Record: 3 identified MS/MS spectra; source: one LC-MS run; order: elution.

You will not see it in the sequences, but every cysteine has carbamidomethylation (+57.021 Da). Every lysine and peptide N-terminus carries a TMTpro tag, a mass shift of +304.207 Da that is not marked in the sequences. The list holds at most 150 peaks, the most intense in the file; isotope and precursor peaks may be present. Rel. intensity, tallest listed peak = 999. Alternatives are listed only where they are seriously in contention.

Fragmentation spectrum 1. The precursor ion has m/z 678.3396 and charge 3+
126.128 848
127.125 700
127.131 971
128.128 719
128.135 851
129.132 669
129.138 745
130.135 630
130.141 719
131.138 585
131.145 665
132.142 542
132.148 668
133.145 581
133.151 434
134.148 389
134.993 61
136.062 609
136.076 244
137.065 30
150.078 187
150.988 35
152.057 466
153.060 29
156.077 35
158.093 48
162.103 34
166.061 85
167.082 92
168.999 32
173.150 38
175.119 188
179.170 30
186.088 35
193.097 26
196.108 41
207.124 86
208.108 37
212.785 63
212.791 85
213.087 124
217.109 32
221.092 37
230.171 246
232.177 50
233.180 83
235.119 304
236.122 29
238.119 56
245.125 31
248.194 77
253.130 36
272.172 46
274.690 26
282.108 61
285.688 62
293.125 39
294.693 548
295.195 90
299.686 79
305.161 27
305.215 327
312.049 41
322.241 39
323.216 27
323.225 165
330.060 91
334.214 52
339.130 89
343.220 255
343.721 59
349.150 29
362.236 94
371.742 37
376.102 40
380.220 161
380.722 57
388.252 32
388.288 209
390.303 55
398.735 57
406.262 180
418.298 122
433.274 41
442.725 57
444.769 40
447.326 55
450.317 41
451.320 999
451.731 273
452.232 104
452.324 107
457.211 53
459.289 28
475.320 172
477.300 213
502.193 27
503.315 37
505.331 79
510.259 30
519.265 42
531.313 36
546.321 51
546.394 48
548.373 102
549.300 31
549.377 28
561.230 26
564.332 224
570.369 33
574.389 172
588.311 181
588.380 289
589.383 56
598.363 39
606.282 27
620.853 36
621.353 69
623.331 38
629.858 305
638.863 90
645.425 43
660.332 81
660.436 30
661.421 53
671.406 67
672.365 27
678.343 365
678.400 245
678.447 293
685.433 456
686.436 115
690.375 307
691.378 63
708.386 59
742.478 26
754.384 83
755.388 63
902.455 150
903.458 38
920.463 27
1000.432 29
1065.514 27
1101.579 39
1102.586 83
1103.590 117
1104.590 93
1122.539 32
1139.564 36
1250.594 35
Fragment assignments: 451.320 y1 +K, 588.380 y2 +H, 294.693 y2(2+), 685.433 y3 +P, 343.220 y3(2+), 623.331 y8(2+), 406.262 b1 +T, 477.300 b2 +A, 564.332 b3 +S, 621.353 b4 +G, 1000.432 b7 +S(ph)PD, 570.369 y2-18, 398.735 y4-17(2+), 459.289 b2-18, 546.321 b3-18, 690.375 b5-98, 902.455 b7-98, 1065.514 b8-98, 1122.539 b9-98, 1250.594 b10-98, 678.343 parent(3+), 349.150 internal YGQ, 561.230 internal PDYGQ, 136.076 Y immonium, 305.215 whole tag, 126.128 reporter, 127.125 reporter, 127.131 reporter, 128.128 reporter, 128.135 reporter, 129.132 reporter, 129.138 reporter, 130.135 reporter, 130.141 reporter, 131.138 reporter, 131.145 reporter, 132.142 reporter, 132.148 reporter, 133.145 reporter, 133.151 reporter, 134.148 reporter, 295.195 y2(2+)+i, 343.721 y3(2+)+i, 452.324 y1+i, 589.383 y2+i, 686.436 y3+i, 691.378 b5-98+i, 903.458 b7-98+i
Peptide candidates: {"TASGS(ph)PDYGQPHK": "99%"}
Molecular formula: C73[13C]14H136N19[15N]4O30P
Monoisotopic mass: 2031.9912 Da
Mass error: +2.8 ppm
Bond coverage: 9 of 12
Organism: Mus musculus
Observed mass: 2031.997 Da
Stretches of unproven order: P6-D7, Y8-Q10

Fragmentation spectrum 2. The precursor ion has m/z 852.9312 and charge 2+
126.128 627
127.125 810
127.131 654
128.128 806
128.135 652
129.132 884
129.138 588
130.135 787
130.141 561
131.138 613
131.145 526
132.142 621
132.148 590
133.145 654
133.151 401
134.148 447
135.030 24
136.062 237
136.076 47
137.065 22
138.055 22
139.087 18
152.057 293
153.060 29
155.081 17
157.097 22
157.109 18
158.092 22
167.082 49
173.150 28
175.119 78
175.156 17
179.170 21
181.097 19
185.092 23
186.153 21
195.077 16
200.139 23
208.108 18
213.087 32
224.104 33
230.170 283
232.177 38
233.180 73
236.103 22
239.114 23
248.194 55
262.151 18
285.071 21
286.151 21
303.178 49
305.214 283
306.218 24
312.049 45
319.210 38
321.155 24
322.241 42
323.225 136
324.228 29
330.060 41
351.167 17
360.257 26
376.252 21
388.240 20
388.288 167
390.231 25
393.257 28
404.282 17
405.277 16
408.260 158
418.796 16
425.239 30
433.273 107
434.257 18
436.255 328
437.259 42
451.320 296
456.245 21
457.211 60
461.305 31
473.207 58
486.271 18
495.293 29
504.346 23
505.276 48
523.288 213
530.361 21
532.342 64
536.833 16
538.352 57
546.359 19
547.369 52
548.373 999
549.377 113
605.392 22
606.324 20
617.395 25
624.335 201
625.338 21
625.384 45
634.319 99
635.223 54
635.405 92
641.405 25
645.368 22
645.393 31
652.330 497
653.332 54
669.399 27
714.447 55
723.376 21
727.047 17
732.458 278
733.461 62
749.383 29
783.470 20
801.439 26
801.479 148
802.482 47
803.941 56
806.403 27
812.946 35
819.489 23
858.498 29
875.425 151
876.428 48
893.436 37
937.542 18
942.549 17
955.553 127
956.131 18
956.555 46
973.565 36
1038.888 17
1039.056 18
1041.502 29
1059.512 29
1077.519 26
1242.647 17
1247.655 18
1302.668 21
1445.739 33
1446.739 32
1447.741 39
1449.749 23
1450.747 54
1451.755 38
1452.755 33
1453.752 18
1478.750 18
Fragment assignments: 451.320 y1 +K, 548.373 y2 +P, 635.405 y3 +S, 732.458 y4 +P, 819.489 y5 +S, 973.565 y7 +PG, 436.255 b1 +M, 530.361 y2-18, 617.395 y3-18, 714.447 y4-18, 801.479 y5-18, 858.498 y6-18, 955.553 y7-18, 505.276 b2-98, 634.319 b3-98, 875.425 b6-98, 1059.512 b8-98, 408.260 a1, 803.941 parent-98(2+), 305.214 whole tag, 126.128 reporter, 127.125 reporter, 127.131 reporter, 128.128 reporter, 128.135 reporter, 129.132 reporter, 129.138 reporter, 130.135 reporter, 130.141 reporter, 131.138 reporter, 131.145 reporter, 132.142 reporter, 132.148 reporter, 133.145 reporter, 133.151 reporter, 134.148 reporter, 306.218 whole tag+i, 437.259 b1+i, 549.377 y2+i, 733.461 y4+i, 802.482 y5-18+i, 876.428 b6-98+i, 956.555 y7-18+i
Peptide candidates: {"MS(ph)Q(deam)PGSPSPK": "90%"}
Molecular formula: C58[13C]14H120N13[15N]4O25PS
Monoisotopic mass: 1703.8451 Da
Mass error: +1.6 ppm
Bond coverage: 7 of 9
Organism: Mus musculus
Observed mass: 1703.848 Da
Stretches of unproven order: S2-Q3, P4-G5

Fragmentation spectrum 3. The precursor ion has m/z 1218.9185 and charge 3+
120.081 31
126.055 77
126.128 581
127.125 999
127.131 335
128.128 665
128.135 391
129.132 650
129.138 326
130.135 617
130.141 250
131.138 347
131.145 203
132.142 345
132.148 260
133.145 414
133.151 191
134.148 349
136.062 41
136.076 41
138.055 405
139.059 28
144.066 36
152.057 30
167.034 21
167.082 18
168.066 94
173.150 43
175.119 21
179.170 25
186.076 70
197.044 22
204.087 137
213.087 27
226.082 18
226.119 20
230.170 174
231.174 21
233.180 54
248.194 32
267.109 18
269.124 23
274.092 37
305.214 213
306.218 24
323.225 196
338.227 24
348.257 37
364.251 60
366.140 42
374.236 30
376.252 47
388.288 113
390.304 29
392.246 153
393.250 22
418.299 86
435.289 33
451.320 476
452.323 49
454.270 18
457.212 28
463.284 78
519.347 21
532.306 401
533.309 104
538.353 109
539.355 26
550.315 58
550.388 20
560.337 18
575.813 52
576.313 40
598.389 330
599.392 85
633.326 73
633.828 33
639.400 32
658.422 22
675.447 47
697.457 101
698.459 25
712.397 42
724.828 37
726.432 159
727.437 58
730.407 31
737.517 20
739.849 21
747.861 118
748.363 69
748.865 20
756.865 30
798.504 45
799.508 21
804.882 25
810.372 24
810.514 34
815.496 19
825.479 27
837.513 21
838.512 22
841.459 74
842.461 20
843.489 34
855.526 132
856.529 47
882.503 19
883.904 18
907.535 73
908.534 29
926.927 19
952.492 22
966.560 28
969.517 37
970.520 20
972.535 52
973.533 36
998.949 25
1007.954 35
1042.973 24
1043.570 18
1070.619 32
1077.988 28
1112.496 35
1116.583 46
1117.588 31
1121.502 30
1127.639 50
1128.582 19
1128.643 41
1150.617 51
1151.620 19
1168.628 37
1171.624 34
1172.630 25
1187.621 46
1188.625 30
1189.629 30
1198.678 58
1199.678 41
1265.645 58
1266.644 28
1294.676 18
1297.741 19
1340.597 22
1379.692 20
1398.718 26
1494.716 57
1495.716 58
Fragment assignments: 451.320 y1 +K, 598.389 y2 +F, 697.457 y3 +V, 798.504 y4 +T, 855.526 y5 +G, 1070.619 y7 +SQ, 1127.639 y8 +G, 1198.678 y9 +A, 1297.741 y10 +V, 418.299 b1 +L, 519.347 b2 +T, 675.447 b3 +R, 338.227 b3(2+), 838.512 b4 +Y, 837.513 y5-18, 966.560 y6-17, 658.422 b3-17, 907.535 b5-98, 454.270 b5-98(2+), 1150.617 b7-98, 575.813 b7-98(2+), 1265.645 b8-98, 633.326 b8-98(2+), 1379.692 b9-98, 1494.716 b10-98, 747.861 b10-98(2+), 804.882 b12-98(2+), 1042.973 b18-98(2+), 390.304 a1, 810.514 a4, 120.081 F immonium, 136.076 Y immonium, 305.214 whole tag, 126.128 reporter, 127.125 reporter, 127.131 reporter, 128.128 reporter, 128.135 reporter, 129.132 reporter, 129.138 reporter, 130.135 reporter, 130.141 reporter, 131.138 reporter, 131.145 reporter, 132.142 reporter, 132.148 reporter, 133.145 reporter, 133.151 reporter, 134.148 reporter, 306.218 whole tag+i, 452.323 y1+i, 576.313 b7-98(2+)+i, 599.392 y2+i, 633.828 b8-98(2+)+i, 698.459 y3+i, 748.363 b10-98(2+)+i, 748.865 b10-98(2+)+2i, 799.508 y4+i, 856.529 y5+i, 908.534 b5-98+i, 1128.643 y8+i, 1151.620 b7-98+i, 1199.678 y9+i, 1266.644 b8-98+i, 1495.716 b10-98+i
Peptide candidates: {"LTRYS(ph)QDDNDGGSSSSGASSVAGSQGTVFK at M+1": "99%"}
Molecular formula: C136[13C]14H240N39[15N]4O60P
Monoisotopic mass: 3652.7139 Da
Bond coverage: 13 of 29
Observed mass: 3653.734 Da (M+1 peak)
Stretches of unproven order: S5-S20, S24-Q25

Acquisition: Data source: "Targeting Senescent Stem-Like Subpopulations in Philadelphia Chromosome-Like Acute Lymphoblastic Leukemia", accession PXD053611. The sample was obtained from Mus musculus. Conditions of this sample: run type: fraction series; material: leukemia cells from xenograft; health: CRLF2-rearranged Ph-like B-cell acute lymphoblastic leukemia; treatment: ruxolitinib in vivo; extract: TiO2 phosphopeptide enrichment; mixed channels: ruxolitinib 0, 3, 7, 28, 56 days in two xenograft models; fraction: 17. Proteins were proteolysed with trypsin. MS/MS on Q Exactive HF, fragmentation by HCD.